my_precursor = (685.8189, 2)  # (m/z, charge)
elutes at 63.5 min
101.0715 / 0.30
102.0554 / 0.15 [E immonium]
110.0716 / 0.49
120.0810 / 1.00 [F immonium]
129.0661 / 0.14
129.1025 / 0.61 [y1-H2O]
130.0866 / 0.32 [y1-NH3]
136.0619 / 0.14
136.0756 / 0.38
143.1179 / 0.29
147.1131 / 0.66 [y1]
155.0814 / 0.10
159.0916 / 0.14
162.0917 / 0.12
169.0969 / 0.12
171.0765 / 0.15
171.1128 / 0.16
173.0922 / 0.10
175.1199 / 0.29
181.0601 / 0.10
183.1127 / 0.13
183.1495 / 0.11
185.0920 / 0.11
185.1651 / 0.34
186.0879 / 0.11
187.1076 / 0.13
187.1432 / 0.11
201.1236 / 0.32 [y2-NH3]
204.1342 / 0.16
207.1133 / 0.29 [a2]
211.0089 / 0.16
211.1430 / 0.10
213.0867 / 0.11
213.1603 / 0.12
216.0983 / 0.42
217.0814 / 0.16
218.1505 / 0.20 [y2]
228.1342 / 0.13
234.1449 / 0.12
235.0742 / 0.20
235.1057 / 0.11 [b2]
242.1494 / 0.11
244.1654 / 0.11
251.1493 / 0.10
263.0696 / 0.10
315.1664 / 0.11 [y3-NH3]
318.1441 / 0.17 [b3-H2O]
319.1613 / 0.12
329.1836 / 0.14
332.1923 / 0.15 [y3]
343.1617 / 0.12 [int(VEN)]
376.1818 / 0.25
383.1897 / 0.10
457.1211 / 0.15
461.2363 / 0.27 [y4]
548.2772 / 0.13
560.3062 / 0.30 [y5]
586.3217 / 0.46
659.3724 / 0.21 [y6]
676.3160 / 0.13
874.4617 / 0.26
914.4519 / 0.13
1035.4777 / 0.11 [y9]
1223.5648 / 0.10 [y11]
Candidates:
#1 FSTC[Carbamidomethyl]SQ[Deamidated]VVENAK | 95%
Explained intensity: 39% | Neutral mass: 1369.623 Da | Residues the ladder does not order: C4-Q6

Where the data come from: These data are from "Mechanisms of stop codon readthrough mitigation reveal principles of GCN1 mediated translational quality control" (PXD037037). The study covers Caenorhabditis elegans and Homo sapiens. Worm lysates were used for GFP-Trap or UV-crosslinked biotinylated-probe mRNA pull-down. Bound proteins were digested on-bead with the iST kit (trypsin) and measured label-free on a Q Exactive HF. Enzyme: trypsin. Instrument: Q Exactive HF (fragmentation by HCD).